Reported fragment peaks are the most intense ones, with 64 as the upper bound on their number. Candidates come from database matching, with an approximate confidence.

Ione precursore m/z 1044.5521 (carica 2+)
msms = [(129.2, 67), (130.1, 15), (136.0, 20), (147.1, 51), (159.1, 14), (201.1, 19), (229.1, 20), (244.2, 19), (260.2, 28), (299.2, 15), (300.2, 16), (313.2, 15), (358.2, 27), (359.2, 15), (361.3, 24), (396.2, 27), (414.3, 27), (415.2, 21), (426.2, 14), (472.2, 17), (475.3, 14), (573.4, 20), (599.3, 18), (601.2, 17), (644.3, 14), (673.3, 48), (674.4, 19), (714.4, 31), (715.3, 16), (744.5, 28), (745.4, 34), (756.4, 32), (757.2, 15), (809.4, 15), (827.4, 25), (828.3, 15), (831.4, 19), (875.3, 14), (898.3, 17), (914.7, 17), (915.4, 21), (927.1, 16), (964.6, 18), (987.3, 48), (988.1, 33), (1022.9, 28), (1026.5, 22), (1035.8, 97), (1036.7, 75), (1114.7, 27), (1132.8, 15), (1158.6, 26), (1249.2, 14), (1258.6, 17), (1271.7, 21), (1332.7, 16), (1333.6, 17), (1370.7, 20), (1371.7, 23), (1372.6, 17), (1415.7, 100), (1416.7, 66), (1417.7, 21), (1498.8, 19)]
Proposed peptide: DLEIERPIFGSGTPTNTIK (99%)
Modified residues: none; Precursor mass error: -0.1 ppm; Share of listed intensity explained: 46%; Observed mass: 2087.090 Da
Identified fragments: y1+ 147.1; y2+ 260.2; y3+ 361.3; y4+ 475.3; y6+ 673.3; y8+ 831.4; y13+ 1332.7; y14++ 745.4; y15++ 809.4; y18++ 987.3; b2+ 229.1; b3+ 358.2; b6+ 756.4; b13+ 1415.7; y1-H2O+ 129.2; a2+ 201.1; prec-H2O++ 1035.8; y6+ isotope 674.4; b6+ isotope 757.2; y13+ isotope 1333.6; b13+ isotope 1416.7

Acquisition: The sample was sourced from Xenopus laevis. Sample conditions: material: egg extract; extract: biotinylated H3.3 N-terminal tail peptide pull-down, streptavidin beads. The protein sample was treated with trypsin for digestion. Setup: Orbitrap Fusion, HCD. Fragment m/z values are accurate only to about 0.5.